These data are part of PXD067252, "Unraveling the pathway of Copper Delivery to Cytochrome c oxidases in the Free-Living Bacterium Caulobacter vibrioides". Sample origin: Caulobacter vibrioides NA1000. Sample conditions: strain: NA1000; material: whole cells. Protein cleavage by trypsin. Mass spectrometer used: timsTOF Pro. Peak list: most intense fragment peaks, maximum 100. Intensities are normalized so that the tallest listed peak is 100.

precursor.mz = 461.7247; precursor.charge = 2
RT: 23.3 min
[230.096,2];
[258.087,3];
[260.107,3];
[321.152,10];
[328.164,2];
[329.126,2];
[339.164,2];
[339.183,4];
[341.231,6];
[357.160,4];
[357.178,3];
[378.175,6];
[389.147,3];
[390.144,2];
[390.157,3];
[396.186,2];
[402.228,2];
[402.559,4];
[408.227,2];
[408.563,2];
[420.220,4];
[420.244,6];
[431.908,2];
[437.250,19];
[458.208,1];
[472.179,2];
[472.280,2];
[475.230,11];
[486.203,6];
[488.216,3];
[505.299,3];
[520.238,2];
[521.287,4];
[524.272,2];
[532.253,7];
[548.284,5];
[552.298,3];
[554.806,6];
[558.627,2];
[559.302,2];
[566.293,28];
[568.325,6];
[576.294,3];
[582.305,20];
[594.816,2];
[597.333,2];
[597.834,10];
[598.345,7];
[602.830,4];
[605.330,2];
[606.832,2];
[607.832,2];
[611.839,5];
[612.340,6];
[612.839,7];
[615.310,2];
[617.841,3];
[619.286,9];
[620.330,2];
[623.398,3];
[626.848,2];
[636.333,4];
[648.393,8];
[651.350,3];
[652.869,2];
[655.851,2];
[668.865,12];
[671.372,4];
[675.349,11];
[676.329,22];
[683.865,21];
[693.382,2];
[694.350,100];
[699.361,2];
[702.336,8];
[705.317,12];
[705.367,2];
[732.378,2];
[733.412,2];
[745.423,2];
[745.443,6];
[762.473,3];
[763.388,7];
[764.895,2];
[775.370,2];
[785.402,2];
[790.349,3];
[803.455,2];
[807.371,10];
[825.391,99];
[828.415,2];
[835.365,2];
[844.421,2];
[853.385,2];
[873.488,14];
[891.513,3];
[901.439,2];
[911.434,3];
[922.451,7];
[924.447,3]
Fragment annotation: internal MQ 260.107; y2-NH3 321.152; y5-NH3++ 339.164; b3 357.160; internal QEV 357.178; internal MQE 389.147; y3-NH3 420.220; y3 437.250; a4 458.208; b4 486.203; internal MQEV 488.216; internal QEVY 520.238; y4-H2O 548.284; y4 566.293; y5 694.350; y6 825.391
Peptide: PMQEVYR
Match probability: 90%
Modifications: none | Theoretical neutral mass: 921.4378 Da | Intensity explained: 43% | Bond coverage: 4 of 6 | Protein's organism: Caulobacter vibrioides | Neutral mass: 921.435 Da | Specificity: one end was not made by the enzyme | Order taken from the database: V5-R7